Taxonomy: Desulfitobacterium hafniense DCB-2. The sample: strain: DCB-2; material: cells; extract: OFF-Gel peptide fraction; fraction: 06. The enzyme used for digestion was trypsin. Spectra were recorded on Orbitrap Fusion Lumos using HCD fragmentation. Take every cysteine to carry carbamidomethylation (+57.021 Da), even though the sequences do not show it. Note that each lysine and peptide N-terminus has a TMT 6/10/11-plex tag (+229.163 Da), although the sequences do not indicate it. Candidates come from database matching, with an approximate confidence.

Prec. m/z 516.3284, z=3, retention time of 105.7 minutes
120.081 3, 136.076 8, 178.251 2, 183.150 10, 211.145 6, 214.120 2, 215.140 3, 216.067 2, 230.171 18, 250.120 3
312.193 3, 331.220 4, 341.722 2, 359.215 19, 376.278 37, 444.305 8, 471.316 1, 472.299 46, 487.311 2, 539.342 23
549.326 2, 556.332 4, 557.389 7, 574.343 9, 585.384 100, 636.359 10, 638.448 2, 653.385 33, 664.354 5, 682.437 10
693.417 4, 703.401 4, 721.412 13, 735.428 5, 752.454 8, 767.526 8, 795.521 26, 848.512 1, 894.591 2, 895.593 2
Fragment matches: 376.278 y1 +K | 539.342 y2 +Y | 653.385 y3 +N | 752.454 y4 +V | 359.215 b1 +E | 472.299 b2 +L | 585.384 b3 +L | 682.437 b4 +P | 795.521 b5 +L | 894.591 b6 +V | 636.359 y3-NH3 | 735.428 y4-NH3 | 848.512 y5-NH3 | 331.220 a1 | 444.305 a2 | 557.389 a3 | 767.526 a5 | 183.150 int(LP-CO) | 211.145 int(LP) | 214.120 int(VN) | 136.076 Y immonium | 230.171 tag ion | 895.593 b6 13C
Match: ELLPLVNYK (prob. 99%)
PTMs: only the fixed ones | Precursor error: +6.3 ppm | Intensity explained: 86% | Backbone bonds with an ion: 8 of 8 | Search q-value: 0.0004 | Organism: Desulfitobacterium hafniense | Observed mass: 1545.963 Da | Order not fixed by the main ion series: none